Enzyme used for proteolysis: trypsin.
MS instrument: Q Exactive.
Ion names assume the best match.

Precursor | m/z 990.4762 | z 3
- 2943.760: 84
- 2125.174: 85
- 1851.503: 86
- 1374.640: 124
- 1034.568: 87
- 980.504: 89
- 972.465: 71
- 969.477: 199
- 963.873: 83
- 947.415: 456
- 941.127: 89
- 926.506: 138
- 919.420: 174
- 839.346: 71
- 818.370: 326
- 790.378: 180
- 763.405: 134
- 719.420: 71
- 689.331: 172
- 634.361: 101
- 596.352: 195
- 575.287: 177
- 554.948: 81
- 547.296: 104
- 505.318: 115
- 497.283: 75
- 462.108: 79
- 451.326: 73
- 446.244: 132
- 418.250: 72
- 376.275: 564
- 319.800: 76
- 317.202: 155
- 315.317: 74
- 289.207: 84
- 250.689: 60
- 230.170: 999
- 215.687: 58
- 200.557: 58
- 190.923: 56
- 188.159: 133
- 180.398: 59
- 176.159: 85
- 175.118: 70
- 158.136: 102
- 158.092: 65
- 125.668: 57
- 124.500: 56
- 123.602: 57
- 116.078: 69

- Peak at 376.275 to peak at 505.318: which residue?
  gap=129.043; residue=glutamate (E); residue mass=129.043

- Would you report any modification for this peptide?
  Yes, it bears a TMT 6/10/11-plex tag on the N-terminus, oxidation on M8, a TMT 6/10/11-plex tag on K15 and a TMT 6/10/11-plex tag on K19.

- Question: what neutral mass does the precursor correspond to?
  2968.407 Da, the result of (m/z minus 1.00728) times 3.

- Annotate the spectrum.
  230.170 [intact tag], 376.275 [y1], 947.415 [b6], 818.370 [b5], 596.352 [y6++], 790.378 [a5], 575.287 [b3], 919.420 [a6], 689.331 [b4], 317.202 [b1], 763.405 [y4], 446.244 [b2], 505.318 [y2], 547.296 [a3], 634.361 [y3], 289.207 [a1], 418.250 [a2]

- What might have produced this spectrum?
  [TMT6plex]-SEENEEPM[Oxidation]ETDQNAK[TMT6plex]EEEK[TMT6plex]
Estimated confidence: secure

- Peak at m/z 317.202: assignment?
  That peak, m/z 317.202, is b1: the first residue (S), charge 1+.

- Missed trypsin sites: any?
  1 in total, after K15.

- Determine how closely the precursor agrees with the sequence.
  With a calculated m/z of 990.4761, the error comes to +0.1 ppm.